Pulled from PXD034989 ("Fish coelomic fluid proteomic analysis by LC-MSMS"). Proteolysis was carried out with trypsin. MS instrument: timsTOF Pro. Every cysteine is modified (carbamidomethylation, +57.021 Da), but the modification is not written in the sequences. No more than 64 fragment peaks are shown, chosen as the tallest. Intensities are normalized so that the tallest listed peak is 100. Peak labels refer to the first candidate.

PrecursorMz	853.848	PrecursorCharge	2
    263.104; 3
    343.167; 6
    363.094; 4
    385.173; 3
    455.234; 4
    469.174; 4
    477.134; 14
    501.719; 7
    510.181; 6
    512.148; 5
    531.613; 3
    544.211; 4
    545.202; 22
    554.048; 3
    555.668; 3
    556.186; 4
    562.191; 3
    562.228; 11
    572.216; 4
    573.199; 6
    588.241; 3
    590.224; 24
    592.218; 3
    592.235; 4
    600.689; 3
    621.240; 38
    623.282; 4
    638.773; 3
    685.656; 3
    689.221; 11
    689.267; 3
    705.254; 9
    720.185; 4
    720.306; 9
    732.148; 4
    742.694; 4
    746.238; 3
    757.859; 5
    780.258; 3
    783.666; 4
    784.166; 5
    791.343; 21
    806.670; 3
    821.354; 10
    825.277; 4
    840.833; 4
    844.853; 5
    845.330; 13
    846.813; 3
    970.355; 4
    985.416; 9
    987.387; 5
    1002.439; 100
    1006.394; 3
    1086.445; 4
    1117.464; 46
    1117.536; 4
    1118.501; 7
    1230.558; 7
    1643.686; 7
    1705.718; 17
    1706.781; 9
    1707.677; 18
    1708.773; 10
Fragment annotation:
* 621.240 = y5
* 720.306 = y6
* 791.343 = y7
* 1002.439 = y9
* 501.719 = y9++
* 1117.464 = y10
* 1230.558 = y11
* 363.094 = b3
* 477.134 = b4
* 590.224 = b5
* 705.254 = b6
* 987.387 = b9
* 1086.445 = b10
* 985.416 = y9-NH3
* 572.216 = b5-H2O
* 573.199 = b5-NH3
* 970.355 = b9-NH3
* 562.228 = a5
* 844.853 = precursor-H2O++
* 845.330 = precursor-NH3++
Suggested sequence: CSDNIDPNAVGNCDR
How sure: confident, 99%
Mods: only the fixed ones
Calculated mass: 1705.6784 Da
Explained intensity: 58%
Cleavages seen: 7 of 14
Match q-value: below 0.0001
Order not shown by the fragments: C1-D3, P7-N8, G11-R15